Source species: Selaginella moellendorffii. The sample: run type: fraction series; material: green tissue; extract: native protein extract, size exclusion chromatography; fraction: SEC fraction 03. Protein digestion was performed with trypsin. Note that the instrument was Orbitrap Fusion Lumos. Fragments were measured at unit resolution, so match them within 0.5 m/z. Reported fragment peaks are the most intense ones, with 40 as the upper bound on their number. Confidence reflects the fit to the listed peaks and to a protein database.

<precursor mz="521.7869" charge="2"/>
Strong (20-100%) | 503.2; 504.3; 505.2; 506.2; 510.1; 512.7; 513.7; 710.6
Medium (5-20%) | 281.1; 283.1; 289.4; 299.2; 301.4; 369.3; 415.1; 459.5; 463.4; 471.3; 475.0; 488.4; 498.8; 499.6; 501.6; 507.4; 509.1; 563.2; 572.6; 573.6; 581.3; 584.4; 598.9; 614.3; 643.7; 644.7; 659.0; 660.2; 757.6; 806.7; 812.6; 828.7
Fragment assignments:
y4 459.5
y5 +I 572.6
y7 +NA 757.6
y8 +A 828.7
y8^2 415.1
b5 471.3
b6 +I 584.4
p-H2O^2 512.7
y5 M+1 573.6
Possible peptides:
1. DVANAINGLR	0.95
Chemical formula: C43H75N15O15
Theoretical neutral mass: 1041.5567 Da
Error: +2.4 ppm
Matched intensity: 20%
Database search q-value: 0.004
Residues the ladder does not order: D1-V2, N4-A5, N7-R10